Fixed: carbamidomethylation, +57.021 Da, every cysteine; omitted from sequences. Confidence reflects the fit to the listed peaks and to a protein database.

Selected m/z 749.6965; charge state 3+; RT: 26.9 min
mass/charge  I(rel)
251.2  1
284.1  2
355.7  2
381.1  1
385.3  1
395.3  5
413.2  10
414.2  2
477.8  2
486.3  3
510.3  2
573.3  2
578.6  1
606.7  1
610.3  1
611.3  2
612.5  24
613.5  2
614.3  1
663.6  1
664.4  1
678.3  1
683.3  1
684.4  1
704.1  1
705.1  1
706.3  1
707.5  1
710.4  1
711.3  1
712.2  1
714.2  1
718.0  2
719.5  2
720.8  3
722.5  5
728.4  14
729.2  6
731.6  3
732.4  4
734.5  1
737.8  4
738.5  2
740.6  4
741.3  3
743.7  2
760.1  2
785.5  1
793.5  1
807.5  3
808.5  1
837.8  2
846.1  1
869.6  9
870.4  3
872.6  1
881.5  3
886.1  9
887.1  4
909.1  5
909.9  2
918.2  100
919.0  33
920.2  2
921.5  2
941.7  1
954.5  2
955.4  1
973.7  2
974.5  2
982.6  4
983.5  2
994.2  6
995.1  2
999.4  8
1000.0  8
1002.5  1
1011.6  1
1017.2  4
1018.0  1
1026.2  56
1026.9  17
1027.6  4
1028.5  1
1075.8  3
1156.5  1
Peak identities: {"y4": 486.3, "y7 +PHS": 807.5, "y8²⁺ +M[+15.9949]": 477.8, "y16²⁺": 869.6, "y17²⁺ +P": 918.2, "y17³⁺": 612.5, "y18²⁺ +E": 982.6, "y19²⁺ +S": 1026.2, "y20²⁺ +V": 1075.8, "b3 +PVS": 284.1, "b4 +E": 413.2, "b14²⁺": 720.8, "b16²⁺ +PH": 837.8, "b17²⁺ +S": 881.5, "b4 13C": 414.2, "y7 13C": 808.5}
Match: PVSEPPADQVASDM[+15.9949]PHSPTLR (prob. 0.99)
Chemical formula: C95H151N27O34S | Calculated monoisotopic mass: 2246.0637 Da | Precursor mass error: +1.7 ppm | Order not shown by the fragments: P6-D13, P15-H16, P18-R21

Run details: Recorded with CID fragmentation (instrument: Orbitrap Fusion ETD). Expect fragment mass errors of up to 0.5 m/z. Origin: chemical peptide synthesis.